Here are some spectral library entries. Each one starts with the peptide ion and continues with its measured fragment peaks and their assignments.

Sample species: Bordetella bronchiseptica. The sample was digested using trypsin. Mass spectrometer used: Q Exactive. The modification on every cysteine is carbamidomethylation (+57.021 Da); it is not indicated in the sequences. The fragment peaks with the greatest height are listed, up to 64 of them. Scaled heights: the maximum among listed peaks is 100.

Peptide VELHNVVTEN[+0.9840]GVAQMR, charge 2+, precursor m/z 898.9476
101.071 7 immonium Q
110.071 100 immonium H
129.102 18
130.086 8
143.081 11
143.118 8
147.112 14
166.061 5
175.119 19 y1
186.123 7 int NV-28
197.092 5
201.123 9 a2
209.104 15
214.118 30 int NV
223.155 13 int LH-28
229.117 20 b2
234.123 5
251.150 23 int LH
252.109 27 int HN
261.156 9
268.165 9
296.160 6
306.158 5 y2
308.170 8
313.186 6 int NVV
317.217 9
333.165 6
351.174 9 int HNV
365.193 12 int LHN
373.206 5
379.197 14
380.192 7 int ELH
397.207 12
436.218 39
450.245 5 int HNVV
451.265 18 a4
454.230 15
464.261 6 int LHNV
479.260 23 b4
505.255 6 y4
548.284 7
565.308 6 a5
576.278 8 b5-17
593.303 34 b5
630.352 6
661.344 76 y6
664.372 8 a6
692.371 29 b6
728.351 8 y13^2+
745.389 9
776.374 28 y7
791.438 6 b7
905.415 10 y8
906.433 7
917.468 5
1006.454 33 y9
1105.529 44 y10
1167.537 12
1168.526 7
1184.551 24
1204.601 18 y11
1301.619 5 y12-17
1318.637 33 y12
1456.694 6
Match probability: 0.99

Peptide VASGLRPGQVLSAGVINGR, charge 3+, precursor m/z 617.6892
101.071 17 immonium Q
102.055 21
104.390 17
110.072 28
112.087 12 immonium R-17
120.081 47
129.102 80
130.065 13
130.086 15
136.076 86
141.065 13
141.102 13
143.118 69 a2
147.112 20
158.092 15 y1-17
159.076 26
159.091 15
169.133 27
171.112 56 b2
173.129 24
175.119 44 y1
187.071 34
187.144 16
193.097 18
197.128 16
198.087 11 int ASG-18
200.139 13
201.123 29
215.138 53
216.097 13 int ASG
228.134 21 int AGV
240.133 17 b3-18
243.134 60
256.092 55
258.144 19 b3
262.150 16
274.103 41
286.138 23
297.155 14 b4-18
459.270 23 y4
507.241 16
529.296 12
537.278 21
593.295 15
615.359 46 y6
652.301 17
686.391 18 y7
727.323 34
762.349 13
763.352 13
767.427 12
773.428 59 y8
793.412 13
830.452 18 b18-17^2+
840.977 36 y17^2+
848.425 100
866.482 18 b9
882.459 12
883.419 22
886.507 13 y9
894.457 13
937.555 15 a10
965.550 18 b10
993.530 14
Match probability: 0.99

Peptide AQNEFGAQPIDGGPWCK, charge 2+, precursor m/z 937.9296
101.072 12 immonium Q
102.055 12 immonium E
104.372 10
104.379 13
110.071 18
120.081 100 immonium F
127.086 8
129.103 25 y1-18
130.086 15 y1-17
136.076 62
147.113 34 y1
166.085 23
175.118 21
183.076 14 b2-17
183.149 13
187.072 11
200.103 31 b2
200.139 14
216.097 8
226.082 11
226.117 8
228.134 13
233.092 14
244.092 24
246.181 14
247.111 12
251.102 13
279.097 39
307.142 16 y2
314.145 13 b3
355.123 8
417.520 10
426.159 9 b4-17
443.192 31 b4
456.318 19
471.253 9
557.362 12
587.281 8
590.271 18 y4
614.362 16
647.299 8 y5
704.315 22 y6
716.318 10
819.343 17 y7
844.428 10
871.500 9
941.503 35
941.661 8
942.493 16
986.524 8
1014.477 8
1029.489 46 y9
1127.564 7
1128.568 7
1140.523 13 y10-17
1199.599 8
1220.626 15
1285.580 17 b13
1366.659 10
1368.653 7
1432.672 8 y13
1433.719 12
1443.651 8
1444.707 9
Match probability: 0.99

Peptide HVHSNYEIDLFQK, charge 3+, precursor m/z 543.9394
101.071 12 immonium Q
102.056 23 immonium E
104.455 14
110.072 60 immonium H
112.087 7
120.081 86 immonium F
129.066 7
129.102 52 y1-18
130.050 6
130.086 17 y1-17
131.118 17
136.076 100 immonium Y
143.118 16
147.113 30 y1
157.097 7
158.093 7
165.102 7
171.113 8
175.119 28
183.113 6
187.107 7
187.145 10
199.181 13
200.139 12
201.124 16 int ID-28
209.139 12 a2
215.139 10
225.122 6
227.176 10
228.134 13
229.119 14 int ID
237.134 13 b2
240.134 7
244.166 9
257.161 11 y2-18
258.145 19 y2-17
269.125 7
275.171 11 y2
276.134 10 int FQ
293.113 7 int YE
303.176 8
332.198 6
339.140 6 int HSN
340.153 7
341.220 16
351.165 10
356.184 32 b3-18
374.193 11 b3
416.258 11
417.823 8
422.241 17 y3
535.327 10 y4
575.268 7 b5
579.327 9
650.350 18 y5
720.362 6
738.325 8 b6
763.437 12 y6
846.447 20
867.380 7 b7
957.478 10
958.463 7
974.504 18
1594.050 6
Match probability: 0.99

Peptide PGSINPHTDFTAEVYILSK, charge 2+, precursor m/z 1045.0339
102.055 9 immonium E
110.072 23 immonium H
120.081 18 immonium F
129.102 51 y1-18
130.086 21 y1-17
136.076 71 immonium Y
147.113 39 y1
155.082 20 b2
173.093 9 int TA
173.128 10 int SI-28
175.119 14
201.087 13 int AE
201.123 16 int SI
207.076 9
214.118 9 a3
216.134 19 y2-18
224.102 17 b3-18
228.134 10 int IN
234.145 92 y2
235.118 24 int PH
242.113 40 b3
249.159 15 int YI-28
263.139 8 int VY
277.155 13 int YI
300.154 8 int AEV
327.202 26 a4
337.187 15 b4-18
347.229 66 y3
355.198 14 b4
406.210 8
452.212 35 b5-17
460.312 29 y4
469.241 43 b5
575.269 12 b11-18^2+
584.277 8 b11^2+
610.789 8 b12-18^2+
611.289 8 b12-18^2+ M+1
619.791 11 b12^2+
623.377 25 y5
670.313 13
675.301 12
684.315 100 b13^2+
703.352 18 b7
719.852 9
722.443 9 y6
724.846 8 b14-18^2+
733.848 35 b14^2+
734.350 41 b14^2+ M+1
815.377 10 b15^2+
815.884 12 b15^2+ M+1
899.388 14
919.428 13 b9
998.454 14
1066.494 8 b10
1161.524 13
1274.607 12
1285.665 9 y11
1367.624 26 b13
1386.711 11 y12
1387.709 12 y12 M+1
1466.694 27 b14
1620.825 25 y14
1629.760 20 b15
1742.833 9 b16
Match probability: 0.99